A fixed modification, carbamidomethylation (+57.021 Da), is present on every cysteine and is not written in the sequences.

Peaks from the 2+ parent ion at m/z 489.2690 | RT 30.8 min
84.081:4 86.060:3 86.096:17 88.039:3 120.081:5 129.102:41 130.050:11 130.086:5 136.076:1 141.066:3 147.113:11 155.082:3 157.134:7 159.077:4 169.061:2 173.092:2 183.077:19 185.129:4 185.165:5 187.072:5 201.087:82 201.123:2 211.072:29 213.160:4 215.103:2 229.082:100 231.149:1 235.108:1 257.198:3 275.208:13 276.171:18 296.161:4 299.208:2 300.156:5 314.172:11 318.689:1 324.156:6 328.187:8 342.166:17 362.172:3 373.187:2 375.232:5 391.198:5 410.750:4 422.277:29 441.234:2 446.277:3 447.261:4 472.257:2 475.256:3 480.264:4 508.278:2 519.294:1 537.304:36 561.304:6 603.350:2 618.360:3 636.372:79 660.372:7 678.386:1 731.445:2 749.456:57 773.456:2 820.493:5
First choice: (+42.01)-DALVDFKK
Certainty: 80%
Neutral mass: 976.523 Da
Fragment annotation: 147.113 (y1); 275.208 (y2); 422.277 (y3); 537.304 (y4); 636.372 (y5); 318.689 (y5++); 749.456 (y6); 375.232 (y6++); 820.493 (y7); 410.750 (y7++); 229.082 (b2); 342.166 (b3); 441.234 (b4); 129.102 (y1-H2O); 130.086 (y1-NH3); 257.198 (y2-H2O); 519.294 (y4-H2O); 618.360 (y5-H2O); 731.445 (y6-H2O); 211.072 (b2-H2O); 324.156 (b3-H2O); 130.050 (a1); 201.087 (a2); 314.172 (a3); 480.264 (prec-H2O++); 157.134 (internal-AL-CO); 185.129 (internal-AL); 185.165 (internal-LV-CO); 213.160 (internal-LV); 215.103 (internal-VD); 276.171 (internal-FK); 328.187 (internal-LVD); 362.172 (internal-VDF); 391.198 (internal-DFK); 475.256 (internal-LVDF); 84.081 (Imm-K-NH3); 86.096 (Imm-L/I); 88.039 (Imm-D); 120.081 (Imm-F)

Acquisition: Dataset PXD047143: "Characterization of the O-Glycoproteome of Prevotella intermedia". Sample from Prevotella intermedia ATCC 25611 = DSM 20706. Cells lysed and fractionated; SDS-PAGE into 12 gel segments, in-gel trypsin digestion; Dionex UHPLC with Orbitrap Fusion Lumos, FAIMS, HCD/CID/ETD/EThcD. Recorded for this sample: strain: ATCC 25611. Protein cleavage by trypsin. Acquisition instrument: Orbitrap Fusion Lumos.